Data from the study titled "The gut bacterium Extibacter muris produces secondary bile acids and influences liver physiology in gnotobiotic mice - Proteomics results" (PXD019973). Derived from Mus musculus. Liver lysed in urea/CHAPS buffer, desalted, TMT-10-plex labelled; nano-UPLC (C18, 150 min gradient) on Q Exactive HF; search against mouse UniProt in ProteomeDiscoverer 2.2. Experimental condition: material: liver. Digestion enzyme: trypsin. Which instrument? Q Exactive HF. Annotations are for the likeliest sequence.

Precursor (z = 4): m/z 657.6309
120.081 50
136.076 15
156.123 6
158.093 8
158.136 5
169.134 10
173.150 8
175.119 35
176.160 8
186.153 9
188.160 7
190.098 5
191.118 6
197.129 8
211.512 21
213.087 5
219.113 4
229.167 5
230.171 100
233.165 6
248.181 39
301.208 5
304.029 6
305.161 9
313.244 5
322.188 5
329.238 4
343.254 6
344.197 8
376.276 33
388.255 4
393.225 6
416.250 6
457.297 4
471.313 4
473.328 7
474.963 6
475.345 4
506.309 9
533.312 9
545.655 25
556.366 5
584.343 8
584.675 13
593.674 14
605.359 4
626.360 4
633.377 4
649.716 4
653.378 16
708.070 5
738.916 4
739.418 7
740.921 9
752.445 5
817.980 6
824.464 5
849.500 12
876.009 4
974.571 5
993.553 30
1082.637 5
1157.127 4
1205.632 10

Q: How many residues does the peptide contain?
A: It contains 16 residues.

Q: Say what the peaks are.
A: y1 +R 175.12; y2 +F 322.19; y3 +A 393.23; y4 +I 506.31; y5 +F 653.38; y6 +V 752.45; y7 +P 849.50; y9 +GS 993.55; y11 +PD 1205.63; b1 +[+229.1629]-W 416.25; b4^2+ +K[+229.1629]YE 533.31; b5^3+ +K[+229.1629] 474.96; b7^2+ +PD 817.98; b7^3+ 545.66; b9^3+ +GS 593.67; b12^3+ +PVF 708.07; y1-17 158.09; y2-17 305.16; a1 388.26; internal PV-28 169.13; internal AF-28 191.12; internal PV 197.13; internal PD 213.09; internal AF 219.11; internal PVF 344.20; F immonium 120.08; Y immonium 136.08; cleaved tag 230.17

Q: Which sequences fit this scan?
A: [+229.1629]-WK[+229.1629]YEK[+229.1629]PDGSPVFIAFR
Confidence: near certain

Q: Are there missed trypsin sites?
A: 1, C-terminal to K2.

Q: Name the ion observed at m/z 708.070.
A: Ion: b12^3+. m/z: 708.070. Corresponds to the first 12 residues (WKYEKPDGSPVF), charge 3+.

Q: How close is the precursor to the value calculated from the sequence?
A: The computed m/z is 657.6293; the error is therefore +2.5 ppm.

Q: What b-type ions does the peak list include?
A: b1, b4, b5, b7, b9 and b12.